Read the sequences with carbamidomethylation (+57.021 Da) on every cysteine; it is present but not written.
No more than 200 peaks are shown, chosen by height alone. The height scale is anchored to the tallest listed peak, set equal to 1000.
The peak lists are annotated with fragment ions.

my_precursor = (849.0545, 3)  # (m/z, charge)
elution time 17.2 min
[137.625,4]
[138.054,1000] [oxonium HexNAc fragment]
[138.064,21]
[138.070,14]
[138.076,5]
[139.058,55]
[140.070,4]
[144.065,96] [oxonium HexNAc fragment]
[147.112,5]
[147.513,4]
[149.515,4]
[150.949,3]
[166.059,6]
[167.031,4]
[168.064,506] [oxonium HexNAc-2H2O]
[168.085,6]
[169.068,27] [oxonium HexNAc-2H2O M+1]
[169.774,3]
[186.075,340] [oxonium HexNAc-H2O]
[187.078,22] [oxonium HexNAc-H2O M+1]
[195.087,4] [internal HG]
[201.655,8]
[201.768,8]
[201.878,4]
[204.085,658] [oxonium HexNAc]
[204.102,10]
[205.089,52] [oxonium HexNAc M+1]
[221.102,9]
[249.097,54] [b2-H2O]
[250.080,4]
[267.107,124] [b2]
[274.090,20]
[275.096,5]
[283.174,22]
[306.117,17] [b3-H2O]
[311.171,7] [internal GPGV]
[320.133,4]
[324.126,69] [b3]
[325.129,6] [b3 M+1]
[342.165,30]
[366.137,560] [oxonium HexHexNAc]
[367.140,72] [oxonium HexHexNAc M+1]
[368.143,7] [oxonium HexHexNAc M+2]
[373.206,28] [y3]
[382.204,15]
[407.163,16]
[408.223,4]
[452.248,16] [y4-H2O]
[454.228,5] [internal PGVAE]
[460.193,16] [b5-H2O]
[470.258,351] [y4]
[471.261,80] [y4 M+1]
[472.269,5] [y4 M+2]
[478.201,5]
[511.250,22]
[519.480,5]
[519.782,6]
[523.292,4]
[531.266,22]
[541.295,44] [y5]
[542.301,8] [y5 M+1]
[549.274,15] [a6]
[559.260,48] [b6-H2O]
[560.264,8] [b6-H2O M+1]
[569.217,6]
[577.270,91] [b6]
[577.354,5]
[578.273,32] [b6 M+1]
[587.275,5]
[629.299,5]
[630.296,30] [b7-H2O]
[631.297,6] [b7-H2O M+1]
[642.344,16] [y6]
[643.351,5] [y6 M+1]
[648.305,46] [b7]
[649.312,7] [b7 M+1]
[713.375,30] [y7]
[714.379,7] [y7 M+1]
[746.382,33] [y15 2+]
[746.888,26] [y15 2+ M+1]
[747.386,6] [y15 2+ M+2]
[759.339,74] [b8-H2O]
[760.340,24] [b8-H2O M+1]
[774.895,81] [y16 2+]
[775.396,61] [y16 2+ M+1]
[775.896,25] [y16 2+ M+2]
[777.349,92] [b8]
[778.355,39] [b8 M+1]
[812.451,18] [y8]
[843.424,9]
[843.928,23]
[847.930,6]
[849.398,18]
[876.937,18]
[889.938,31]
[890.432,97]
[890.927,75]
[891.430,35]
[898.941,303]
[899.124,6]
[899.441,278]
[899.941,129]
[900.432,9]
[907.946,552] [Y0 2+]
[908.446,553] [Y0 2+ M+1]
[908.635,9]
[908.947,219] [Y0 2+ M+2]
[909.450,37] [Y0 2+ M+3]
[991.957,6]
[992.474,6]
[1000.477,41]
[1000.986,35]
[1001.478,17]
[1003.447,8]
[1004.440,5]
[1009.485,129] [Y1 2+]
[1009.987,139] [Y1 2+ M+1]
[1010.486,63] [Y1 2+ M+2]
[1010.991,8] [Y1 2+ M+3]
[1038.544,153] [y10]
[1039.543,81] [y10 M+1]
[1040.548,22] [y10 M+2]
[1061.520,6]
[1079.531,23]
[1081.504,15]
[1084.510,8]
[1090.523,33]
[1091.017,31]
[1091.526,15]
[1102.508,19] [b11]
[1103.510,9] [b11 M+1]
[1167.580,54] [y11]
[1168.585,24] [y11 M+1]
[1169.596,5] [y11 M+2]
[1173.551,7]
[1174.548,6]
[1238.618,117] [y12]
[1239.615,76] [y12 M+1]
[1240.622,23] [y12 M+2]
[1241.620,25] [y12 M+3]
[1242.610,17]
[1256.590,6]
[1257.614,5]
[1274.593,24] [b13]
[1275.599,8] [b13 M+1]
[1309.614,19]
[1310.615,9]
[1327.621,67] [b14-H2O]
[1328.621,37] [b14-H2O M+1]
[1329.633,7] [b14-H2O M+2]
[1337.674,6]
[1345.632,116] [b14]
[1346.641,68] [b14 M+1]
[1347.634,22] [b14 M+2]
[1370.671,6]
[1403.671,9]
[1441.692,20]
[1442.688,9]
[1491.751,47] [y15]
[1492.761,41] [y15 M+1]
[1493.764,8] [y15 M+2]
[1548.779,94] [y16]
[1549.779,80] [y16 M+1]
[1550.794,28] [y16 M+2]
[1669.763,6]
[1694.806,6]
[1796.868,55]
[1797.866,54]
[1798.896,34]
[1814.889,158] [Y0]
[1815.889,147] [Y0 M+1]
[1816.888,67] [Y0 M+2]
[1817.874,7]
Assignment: EHGPGVAEPEVAT[+730.2644]APPEK [probable, 90%]
Modifications: O-linked sugar of composition HexNAc2Hex2 on T13
Chemical formula: C107H169N23O48
Theoretical neutral mass: 2544.1490 Da
Precursor mass error: -2.9 ppm
Bond coverage: 11 of 17
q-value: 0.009
From protein: Latent-transforming growth factor beta-binding protein 1 (LTBP1, Q14766)
Organism: Homo sapiens
Residues the ladder does not order: E1-H2, P4-V6, P9-E10, P16-K18

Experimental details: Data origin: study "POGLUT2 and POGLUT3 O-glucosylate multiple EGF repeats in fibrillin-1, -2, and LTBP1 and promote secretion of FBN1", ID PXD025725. Species of origin: Homo sapiens. Recorded for this sample: strain: HEK293T; material: recombinant protein purified from conditioned medium; genotype: wild type; protein: LTBP1. Peptides were generated by digestion with trypsin. Run on Q Exactive, fragmented with HCD.